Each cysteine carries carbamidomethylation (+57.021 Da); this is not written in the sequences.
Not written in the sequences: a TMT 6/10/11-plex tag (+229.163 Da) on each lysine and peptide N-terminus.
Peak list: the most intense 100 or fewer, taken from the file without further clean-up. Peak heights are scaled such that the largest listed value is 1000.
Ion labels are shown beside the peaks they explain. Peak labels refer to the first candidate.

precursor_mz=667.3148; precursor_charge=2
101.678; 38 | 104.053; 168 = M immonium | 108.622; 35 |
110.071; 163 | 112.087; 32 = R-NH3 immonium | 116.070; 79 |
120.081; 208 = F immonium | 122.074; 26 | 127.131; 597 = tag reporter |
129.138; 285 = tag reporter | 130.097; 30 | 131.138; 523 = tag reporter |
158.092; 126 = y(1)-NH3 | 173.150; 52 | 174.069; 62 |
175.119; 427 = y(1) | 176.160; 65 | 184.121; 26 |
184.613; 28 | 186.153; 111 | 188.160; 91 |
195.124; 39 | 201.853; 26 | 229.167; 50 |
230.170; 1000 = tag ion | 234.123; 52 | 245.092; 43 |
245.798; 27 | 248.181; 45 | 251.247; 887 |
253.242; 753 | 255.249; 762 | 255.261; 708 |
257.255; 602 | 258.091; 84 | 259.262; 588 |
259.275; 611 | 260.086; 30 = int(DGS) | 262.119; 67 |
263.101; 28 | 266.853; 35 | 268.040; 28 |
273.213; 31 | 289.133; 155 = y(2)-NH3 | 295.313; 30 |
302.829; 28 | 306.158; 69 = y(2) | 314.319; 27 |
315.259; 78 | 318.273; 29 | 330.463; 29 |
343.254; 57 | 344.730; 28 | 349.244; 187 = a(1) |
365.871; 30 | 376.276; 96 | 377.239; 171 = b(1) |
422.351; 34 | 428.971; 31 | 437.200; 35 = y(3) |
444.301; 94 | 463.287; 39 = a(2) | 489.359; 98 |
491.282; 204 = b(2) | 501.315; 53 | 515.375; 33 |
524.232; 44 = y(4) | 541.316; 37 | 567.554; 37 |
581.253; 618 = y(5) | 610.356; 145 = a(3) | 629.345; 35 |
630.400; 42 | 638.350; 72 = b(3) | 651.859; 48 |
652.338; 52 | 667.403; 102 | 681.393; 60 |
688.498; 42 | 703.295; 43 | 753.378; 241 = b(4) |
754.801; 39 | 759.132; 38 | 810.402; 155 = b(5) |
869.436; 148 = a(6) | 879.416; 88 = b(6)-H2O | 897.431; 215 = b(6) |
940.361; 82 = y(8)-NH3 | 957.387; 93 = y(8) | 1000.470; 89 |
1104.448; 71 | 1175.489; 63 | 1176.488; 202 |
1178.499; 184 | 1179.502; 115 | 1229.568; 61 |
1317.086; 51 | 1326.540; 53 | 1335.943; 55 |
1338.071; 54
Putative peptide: FNFDGSMMR
Assignment confidence: 99%
Competing matches: none in contention
Mods: only the fixed ones
Chemical formula: C55[13C]4H89N14[15N]O16S2
Bonds covered: 8 of 8
Protein match: Vitellogenin domain-containing protein (MGAL_10B060088, A0A8B6F476)
Protein's organism: Mytilus galloprovincialis
Precursor neutral mass: 1332.615 Da
Residues the ladder does not order: none

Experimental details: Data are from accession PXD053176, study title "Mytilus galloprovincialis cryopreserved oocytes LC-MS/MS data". The sample was taken from Mytilus galloprovincialis. Enzyme used for proteolysis: trypsin. The mass spectrometer used for acquisition was LTQ Orbitrap Elite.